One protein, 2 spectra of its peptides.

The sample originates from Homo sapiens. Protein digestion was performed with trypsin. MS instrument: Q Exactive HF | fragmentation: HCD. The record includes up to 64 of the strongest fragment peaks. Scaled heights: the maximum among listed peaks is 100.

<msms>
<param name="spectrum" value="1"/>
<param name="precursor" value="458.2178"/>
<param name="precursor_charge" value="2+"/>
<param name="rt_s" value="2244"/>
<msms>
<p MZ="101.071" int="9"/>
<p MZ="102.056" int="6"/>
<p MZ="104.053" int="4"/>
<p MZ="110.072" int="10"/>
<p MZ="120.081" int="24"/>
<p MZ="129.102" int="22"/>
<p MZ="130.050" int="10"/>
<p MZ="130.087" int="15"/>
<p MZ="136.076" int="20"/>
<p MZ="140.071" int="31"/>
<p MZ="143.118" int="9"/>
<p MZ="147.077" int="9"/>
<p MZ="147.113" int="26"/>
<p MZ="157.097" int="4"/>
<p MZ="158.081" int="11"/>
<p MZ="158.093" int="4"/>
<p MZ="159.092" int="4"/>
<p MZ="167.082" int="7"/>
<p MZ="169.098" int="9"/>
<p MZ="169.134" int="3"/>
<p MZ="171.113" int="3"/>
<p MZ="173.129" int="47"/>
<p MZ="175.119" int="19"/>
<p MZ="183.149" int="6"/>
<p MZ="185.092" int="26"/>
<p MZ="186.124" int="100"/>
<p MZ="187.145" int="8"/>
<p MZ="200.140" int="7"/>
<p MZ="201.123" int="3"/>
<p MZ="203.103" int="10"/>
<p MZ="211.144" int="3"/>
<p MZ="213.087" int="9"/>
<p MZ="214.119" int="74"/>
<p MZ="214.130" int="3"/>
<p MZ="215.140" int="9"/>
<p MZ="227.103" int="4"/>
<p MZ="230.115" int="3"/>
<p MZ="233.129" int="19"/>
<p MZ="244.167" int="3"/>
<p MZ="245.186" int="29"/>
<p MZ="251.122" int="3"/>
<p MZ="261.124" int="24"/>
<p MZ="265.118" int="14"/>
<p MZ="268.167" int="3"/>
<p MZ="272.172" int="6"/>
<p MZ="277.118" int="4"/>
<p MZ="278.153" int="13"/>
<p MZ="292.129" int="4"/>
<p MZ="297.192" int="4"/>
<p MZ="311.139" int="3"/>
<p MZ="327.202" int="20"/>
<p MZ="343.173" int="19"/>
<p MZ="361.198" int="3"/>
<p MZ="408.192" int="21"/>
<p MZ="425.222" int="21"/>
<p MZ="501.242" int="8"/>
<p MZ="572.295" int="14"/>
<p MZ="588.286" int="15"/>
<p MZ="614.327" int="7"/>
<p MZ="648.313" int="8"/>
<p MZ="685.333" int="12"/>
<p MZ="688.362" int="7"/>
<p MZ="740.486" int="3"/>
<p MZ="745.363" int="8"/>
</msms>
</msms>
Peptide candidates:
1. ETPYFMK	0.99
Assignments: y1 +K = 147.11 | y2 +M = 278.15 | y3 +F = 425.22 | y4 +Y = 588.29 | y5 +P = 685.33 | y5^2 = 343.17 | y1-H2O = 129.10 | y1-NH3 = 130.09 | y2-NH3 = 261.12 | y3-NH3 = 408.19 | b2-H2O = 213.09 | a1 = 102.06 | a2 = 203.10 | imm(M) = 104.05 | imm(F) = 120.08 | imm(Y) = 136.08

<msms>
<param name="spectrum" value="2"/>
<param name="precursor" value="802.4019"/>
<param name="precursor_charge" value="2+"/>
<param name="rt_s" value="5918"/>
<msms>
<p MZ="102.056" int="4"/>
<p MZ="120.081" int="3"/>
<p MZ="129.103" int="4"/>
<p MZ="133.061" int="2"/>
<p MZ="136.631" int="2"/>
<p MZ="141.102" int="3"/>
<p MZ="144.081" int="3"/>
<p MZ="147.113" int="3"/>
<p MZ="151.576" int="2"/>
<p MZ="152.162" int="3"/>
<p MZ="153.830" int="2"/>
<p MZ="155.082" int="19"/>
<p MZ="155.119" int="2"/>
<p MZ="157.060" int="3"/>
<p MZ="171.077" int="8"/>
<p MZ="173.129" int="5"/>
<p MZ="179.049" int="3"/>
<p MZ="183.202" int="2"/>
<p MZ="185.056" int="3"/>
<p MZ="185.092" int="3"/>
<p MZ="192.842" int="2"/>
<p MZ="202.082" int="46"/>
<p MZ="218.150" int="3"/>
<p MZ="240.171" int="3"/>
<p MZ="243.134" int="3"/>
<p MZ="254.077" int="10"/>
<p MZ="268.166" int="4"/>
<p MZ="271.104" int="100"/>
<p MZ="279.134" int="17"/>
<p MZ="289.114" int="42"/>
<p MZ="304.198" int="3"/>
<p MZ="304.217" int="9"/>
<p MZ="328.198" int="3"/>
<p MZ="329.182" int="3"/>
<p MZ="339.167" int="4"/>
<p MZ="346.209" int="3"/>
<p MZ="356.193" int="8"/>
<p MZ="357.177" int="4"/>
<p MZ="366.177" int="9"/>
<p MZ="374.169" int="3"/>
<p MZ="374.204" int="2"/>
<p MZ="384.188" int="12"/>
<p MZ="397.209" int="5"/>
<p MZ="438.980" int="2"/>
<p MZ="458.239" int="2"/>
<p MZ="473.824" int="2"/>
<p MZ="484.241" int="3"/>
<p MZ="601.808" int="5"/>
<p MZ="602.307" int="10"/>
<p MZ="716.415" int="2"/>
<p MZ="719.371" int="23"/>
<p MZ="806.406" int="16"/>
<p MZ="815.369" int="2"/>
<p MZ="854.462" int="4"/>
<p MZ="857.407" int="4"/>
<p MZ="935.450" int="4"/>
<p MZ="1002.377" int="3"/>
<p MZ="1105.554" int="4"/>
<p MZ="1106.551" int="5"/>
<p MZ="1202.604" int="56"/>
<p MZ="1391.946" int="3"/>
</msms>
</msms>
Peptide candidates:
1. SNSIPGIESPFEQAK	0.99
Assignments: y1 +K = 147.11 | y2 +A = 218.15 | y3 +Q = 346.21 | y6 +PFE = 719.37 | y7 +S = 806.41 | y8 +E = 935.45 | y10 +GI = 1105.55 | y11 +P = 1202.60 | y11^2 = 601.81 | b2 +SN = 202.08 | b3 +S = 289.11 | y1-H2O = 129.10 | y3-H2O = 328.20 | y3-NH3 = 329.18 | b2-NH3 = 185.06 | b3-H2O = 271.10 | b4-H2O = 384.19 | PG internal = 155.08 | SP internal = 185.09 | IE internal = 243.13 | IPG internal = 268.17 | PFE internal = 374.17 | PGIE internal = 397.21 | PGIES internal = 484.24 | imm(E) = 102.06 | imm(F) = 120.08 | y10 13C = 1106.55

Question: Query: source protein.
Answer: X-ray repair cross-complementing protein 5 (XRCC5, P13010).

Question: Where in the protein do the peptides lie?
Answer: SNSIPGIESPFEQAK (21-35), ETPYFMK (628-634).

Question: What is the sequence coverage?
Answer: Coverage by residue: 22 of 732 (3%).